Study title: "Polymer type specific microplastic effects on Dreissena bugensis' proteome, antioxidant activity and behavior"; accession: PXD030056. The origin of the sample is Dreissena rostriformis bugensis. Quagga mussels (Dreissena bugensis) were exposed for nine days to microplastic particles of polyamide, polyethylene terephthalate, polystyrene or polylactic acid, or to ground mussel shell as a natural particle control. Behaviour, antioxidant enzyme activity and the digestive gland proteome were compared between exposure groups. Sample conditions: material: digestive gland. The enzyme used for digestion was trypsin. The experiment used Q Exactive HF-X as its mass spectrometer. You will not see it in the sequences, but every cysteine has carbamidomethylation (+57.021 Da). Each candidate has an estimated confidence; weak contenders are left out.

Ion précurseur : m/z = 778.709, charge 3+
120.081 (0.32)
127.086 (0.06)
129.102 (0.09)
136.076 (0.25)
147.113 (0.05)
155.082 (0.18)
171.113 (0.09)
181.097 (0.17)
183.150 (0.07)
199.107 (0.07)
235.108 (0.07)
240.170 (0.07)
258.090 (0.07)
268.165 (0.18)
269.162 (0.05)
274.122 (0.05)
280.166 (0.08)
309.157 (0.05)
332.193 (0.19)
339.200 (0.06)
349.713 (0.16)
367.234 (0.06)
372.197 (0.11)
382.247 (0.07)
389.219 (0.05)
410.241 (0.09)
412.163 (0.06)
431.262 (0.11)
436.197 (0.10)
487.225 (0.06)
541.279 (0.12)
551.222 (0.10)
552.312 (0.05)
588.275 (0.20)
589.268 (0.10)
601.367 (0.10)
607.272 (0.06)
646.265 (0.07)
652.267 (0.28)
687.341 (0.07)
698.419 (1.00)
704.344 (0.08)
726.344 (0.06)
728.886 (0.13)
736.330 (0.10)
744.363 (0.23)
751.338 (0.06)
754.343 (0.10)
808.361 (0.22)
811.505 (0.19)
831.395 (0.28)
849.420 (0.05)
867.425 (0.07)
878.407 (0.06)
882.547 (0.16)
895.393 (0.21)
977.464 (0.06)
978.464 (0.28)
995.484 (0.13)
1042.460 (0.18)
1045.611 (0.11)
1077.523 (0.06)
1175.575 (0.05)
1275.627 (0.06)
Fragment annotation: imm. F = 120.081; imm. Y = 136.076; b(2) = 171.113; y(3)-CH4SO = 372.197; internal-FIQ = 389.219; y(3) = 436.197; y(4)-CH4SO = 487.225; y(4) = 551.222; y(5)-CH4SO = 588.275; b(6) = 607.272; y(5) = 652.267; y(6)-CH4SO = 687.341; a(7) = 726.344; b(7)-H2O = 736.330; y(7)-CH4SO = 744.363; y(6) = 751.338; b(7) = 754.343; y(7) = 808.361; y(8)-CH4SO = 831.395; b(8)-H2O = 849.420; b(8) = 867.425; y(8) = 895.393; b(9)-H2O = 977.464; b(9)-NH3 = 978.464; b(9) = 995.484; y(9) = 1042.460; b(11)-H2O = 1175.575; b(12)-NH3 = 1275.627
Matches:
1. LGSEGYFIQPTVFSGVTDNM[+15.9949]R [99%]
Theoretical neutral mass: 2333.0998 Da | Bonds covered: 12 of 20 | Stretches of unproven order: L1-G2, S3-Y6, P10-V12, N19-R21
Probably co-isolated: GPIAAMYSSPGPCYALPGLVGQK, charge 3, m/z 778.72; its peaks: y(1) = 147.113; b(2) = 155.082; b(3) = 268.165; y(3) = 332.193; b(4) = 339.200; b(5) = 410.241; y(4) = 431.262; b(6) = 541.279; y(6) = 601.367; y(7) = 698.419; b(7) = 704.344; y(8) = 811.505; b(9) = 878.407